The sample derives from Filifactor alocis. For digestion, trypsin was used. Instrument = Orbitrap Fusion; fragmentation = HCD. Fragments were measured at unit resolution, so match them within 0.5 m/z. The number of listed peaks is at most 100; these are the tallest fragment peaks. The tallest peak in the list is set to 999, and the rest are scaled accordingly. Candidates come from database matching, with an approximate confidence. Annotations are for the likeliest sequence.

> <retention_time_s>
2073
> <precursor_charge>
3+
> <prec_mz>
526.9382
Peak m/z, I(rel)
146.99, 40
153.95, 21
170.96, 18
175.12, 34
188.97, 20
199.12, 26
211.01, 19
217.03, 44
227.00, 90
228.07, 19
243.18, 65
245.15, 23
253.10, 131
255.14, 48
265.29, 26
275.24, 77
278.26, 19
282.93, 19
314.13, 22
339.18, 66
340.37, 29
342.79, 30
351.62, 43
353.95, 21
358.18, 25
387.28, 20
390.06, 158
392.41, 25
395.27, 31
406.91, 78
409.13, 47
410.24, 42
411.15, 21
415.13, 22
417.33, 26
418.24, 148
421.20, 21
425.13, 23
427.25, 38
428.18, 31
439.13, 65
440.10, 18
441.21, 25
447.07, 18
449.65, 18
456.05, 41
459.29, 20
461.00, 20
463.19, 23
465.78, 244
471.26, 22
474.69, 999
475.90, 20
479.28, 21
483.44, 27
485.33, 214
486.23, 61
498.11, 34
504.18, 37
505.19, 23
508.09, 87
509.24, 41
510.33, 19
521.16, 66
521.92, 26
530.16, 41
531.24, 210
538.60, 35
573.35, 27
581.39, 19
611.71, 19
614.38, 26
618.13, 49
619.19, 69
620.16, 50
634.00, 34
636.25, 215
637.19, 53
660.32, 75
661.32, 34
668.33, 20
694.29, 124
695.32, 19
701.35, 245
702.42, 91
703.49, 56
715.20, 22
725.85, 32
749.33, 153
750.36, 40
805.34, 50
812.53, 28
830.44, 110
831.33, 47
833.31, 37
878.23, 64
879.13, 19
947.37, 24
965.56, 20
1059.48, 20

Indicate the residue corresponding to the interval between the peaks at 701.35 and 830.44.
The interval measures 129.09 and matches glutamate (E), residue mass 129.04.

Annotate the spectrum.
b2-NH3 (227.00), y2 (275.24), b3 (358.18), b8-H2O^2+ or b8-NH3^2+ (474.69), y4 (485.33), y4 iso1 (486.23), b4-NH3 (504.18), y5 (614.38), b5-NH3 (619.19), b5 (636.25), b5 iso1 (637.19), y6 (701.35), y6 iso1 (702.42), y12^2+ (725.85), b6 (749.33), b6 iso1 (750.36), y7 (830.44), y7 iso1 (831.33)

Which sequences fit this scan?
KDNYDIESEPLKK - high

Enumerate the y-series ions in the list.
y2, y4, y5, y6, y7 and y12.